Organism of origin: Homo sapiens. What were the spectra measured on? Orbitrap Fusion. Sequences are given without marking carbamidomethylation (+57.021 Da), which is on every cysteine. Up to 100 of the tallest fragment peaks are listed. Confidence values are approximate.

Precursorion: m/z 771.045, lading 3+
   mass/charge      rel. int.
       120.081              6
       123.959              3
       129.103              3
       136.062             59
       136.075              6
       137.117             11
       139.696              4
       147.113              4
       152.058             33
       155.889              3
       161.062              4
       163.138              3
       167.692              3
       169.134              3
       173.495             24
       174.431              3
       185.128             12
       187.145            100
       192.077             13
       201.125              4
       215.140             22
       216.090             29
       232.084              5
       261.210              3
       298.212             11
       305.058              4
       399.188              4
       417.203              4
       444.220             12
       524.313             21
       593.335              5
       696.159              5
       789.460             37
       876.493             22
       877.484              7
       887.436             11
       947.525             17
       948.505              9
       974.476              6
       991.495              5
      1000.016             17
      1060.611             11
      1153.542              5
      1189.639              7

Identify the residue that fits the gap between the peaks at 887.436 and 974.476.
For a gap of 87.040, the match is serine (S), with residue mass 87.032.

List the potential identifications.
TLSDVEDQK[+8.0142]ELASPVS[+79.9663]PELR[+10.0083] (prob. 0.99)

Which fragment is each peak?
a2 = 187.145, y7-H3PO4 = 789.460, y8-H3PO4 = 876.493, b2 = 215.140, y4 = 524.313, y18-H3PO4(2+) = 1000.016, y9-H3PO4 = 947.525, y7(2+) = 444.220, y1 = 185.128, y7 = 887.436, y2 = 298.212, y10-H3PO4 = 1060.611, y11-H3PO4 = 1189.639, y8-H3PO4 M+1 = 877.484, y8 = 974.476, b10 = 1153.542, y5-H3PO4 = 593.335, b4 = 417.203, int(LS) = 201.125, b4-H2O = 399.188

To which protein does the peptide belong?
E3 ubiquitin-protein ligase UBR4 (UBR4, Q5T4S7), residues 166 to 185.

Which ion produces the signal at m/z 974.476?
The peak at m/z 974.476 is y8: the last 8 residues (SPVSPELR), charge 1+.